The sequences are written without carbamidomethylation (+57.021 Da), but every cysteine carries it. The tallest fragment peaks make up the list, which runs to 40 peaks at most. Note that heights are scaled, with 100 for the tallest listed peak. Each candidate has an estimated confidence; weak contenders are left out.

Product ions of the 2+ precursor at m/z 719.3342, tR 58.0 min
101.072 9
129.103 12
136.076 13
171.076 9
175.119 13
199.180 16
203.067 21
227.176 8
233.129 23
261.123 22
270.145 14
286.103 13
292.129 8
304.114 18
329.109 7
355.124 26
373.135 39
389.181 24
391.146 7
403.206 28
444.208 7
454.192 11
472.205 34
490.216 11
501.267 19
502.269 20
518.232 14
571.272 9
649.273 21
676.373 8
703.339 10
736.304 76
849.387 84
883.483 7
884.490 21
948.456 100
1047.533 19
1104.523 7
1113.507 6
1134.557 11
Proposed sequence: SDTSVVLSMDNNR (99%)
Chemical formula: C56H96N18O24S | Precursor mass error: -1.9 ppm | Matched intensity: 63% | Bond coverage: 10 of 12 | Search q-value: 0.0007
Interpreted peaks:
* 175.119 = y1
* 203.067 = b2
* 286.103 = b3-18
* 304.114 = b3
* 373.135 = b4-18
* 391.146 = b4
* 403.206 = y3
* 472.205 = b5-18
* 490.216 = b5
* 518.232 = y4
* 571.272 = b6-18
* 649.273 = y5
* 736.304 = y6
* 849.387 = y7
* 948.456 = y8
* 1047.533 = y9
* 1134.557 = y10

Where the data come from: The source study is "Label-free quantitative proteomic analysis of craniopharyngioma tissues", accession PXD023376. Species of origin: Homo sapiens. Protease: trypsin. Acquired on Q Exactive Plus with HCD.